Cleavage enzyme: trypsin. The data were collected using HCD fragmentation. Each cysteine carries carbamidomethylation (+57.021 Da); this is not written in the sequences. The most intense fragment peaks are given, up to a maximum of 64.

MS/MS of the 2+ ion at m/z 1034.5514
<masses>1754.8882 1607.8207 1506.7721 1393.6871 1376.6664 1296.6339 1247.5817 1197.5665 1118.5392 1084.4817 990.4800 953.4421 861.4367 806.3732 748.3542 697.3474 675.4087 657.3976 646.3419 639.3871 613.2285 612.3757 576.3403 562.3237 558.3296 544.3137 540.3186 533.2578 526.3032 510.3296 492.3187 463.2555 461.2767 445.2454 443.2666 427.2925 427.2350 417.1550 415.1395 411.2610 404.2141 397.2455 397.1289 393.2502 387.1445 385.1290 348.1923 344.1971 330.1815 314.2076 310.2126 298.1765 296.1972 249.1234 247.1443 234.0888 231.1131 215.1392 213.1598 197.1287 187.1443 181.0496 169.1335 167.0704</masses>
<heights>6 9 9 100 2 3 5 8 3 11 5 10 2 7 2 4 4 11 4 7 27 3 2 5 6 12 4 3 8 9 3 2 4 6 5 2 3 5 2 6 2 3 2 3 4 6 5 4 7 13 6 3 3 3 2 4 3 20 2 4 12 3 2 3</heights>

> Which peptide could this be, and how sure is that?
TLVFTLPVIMFCLEQEK 0.99

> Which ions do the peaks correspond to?
187.1443	a2
197.1287	b2-H2O
213.1598	int. LV
215.1392	b2
231.1131	int. FT-H2O
247.1443	int. VF
249.1234	int. FT
296.1972	b3-H2O
310.2126	int. LPV
314.2076	b3
330.1815	int. VFT-H2O
348.1923	int. VFT
404.2141	y3
411.2610	int. TLPV
443.2666	b4-H2O
461.2767	b4
533.2578	y4
544.3137	b5-H2O
562.3237	b5
646.3419	y5
657.3976	b6-H2O
675.4087	b6
697.3474	y11^2+
748.3542	int. PVIMFC
806.3732	y6
953.4421	y7
1084.4817	y8
1197.5665	y9
1296.6339	y10
1376.6664	y11-NH3
1393.6871	y11
1506.7721	y12
1607.8207	y13
1754.8882	y14

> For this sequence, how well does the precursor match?
m/z calculated: 1034.5465. Resulting error: +4.7 ppm.

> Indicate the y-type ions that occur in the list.
y3, y4, y5, y6, y7, y8, y9, y10, y11, y12, y13 and y14.

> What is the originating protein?
Probable ATP-dependent RNA helicase DDX41 (DDX41, Q9UJV9), residues 232 to 248.